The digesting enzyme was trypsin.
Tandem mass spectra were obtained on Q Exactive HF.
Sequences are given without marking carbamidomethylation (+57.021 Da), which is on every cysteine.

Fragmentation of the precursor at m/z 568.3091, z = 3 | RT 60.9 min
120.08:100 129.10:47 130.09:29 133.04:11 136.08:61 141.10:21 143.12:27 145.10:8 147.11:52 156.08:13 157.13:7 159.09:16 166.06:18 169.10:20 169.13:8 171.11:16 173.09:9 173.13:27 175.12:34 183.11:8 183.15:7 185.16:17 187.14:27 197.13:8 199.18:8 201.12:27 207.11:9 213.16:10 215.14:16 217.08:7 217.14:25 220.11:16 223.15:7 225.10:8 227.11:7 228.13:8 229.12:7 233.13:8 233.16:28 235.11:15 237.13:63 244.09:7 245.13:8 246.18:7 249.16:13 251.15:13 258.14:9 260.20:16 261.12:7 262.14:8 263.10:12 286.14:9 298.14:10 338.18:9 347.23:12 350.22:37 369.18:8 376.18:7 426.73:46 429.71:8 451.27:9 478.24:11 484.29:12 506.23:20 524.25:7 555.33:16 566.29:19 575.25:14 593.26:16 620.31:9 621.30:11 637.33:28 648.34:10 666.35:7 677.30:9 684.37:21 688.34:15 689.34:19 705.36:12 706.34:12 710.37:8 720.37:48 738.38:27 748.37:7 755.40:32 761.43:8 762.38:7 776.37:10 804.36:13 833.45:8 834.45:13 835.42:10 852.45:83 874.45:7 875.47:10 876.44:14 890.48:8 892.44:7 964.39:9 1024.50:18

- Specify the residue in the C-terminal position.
  That is lysine (K).

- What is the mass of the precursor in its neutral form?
  Taking the proton mass 1.00728 off the m/z and then multiplying by 3 gives 1701.905 Da.

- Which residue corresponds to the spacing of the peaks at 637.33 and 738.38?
  For a gap of 101.05, the match is threonine (T), with residue mass 101.05.

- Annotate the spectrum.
  147.11,y1
260.20,y2
347.23,y3
484.29,y4
555.33,y5
684.37,y6
755.40,y7
852.45,y8
426.73,y8 2+
237.13,b2
350.22,b3
451.27,b4
566.29,b5
637.33,b6
738.38,b7
129.10,y1-H2O
130.09,y1-NH3
666.35,y6-H2O
834.45,y8-H2O
720.37,b7-H2O
833.45,b8-H2O
298.14,int PAE
338.18,int HSI
369.18,int PAEA
506.23,int PAEAH
593.26,int PAEAHS

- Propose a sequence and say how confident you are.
  VHITDATIPAEAHSIK, 99%

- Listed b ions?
  b2, b3, b4, b5, b6 and b7.

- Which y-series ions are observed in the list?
  y1, y2, y3, y4, y5, y6, y7 and y8.

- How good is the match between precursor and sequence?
  Calculated m/z 568.3089 implies an error of +0.3 ppm.

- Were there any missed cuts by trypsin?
  None were missed.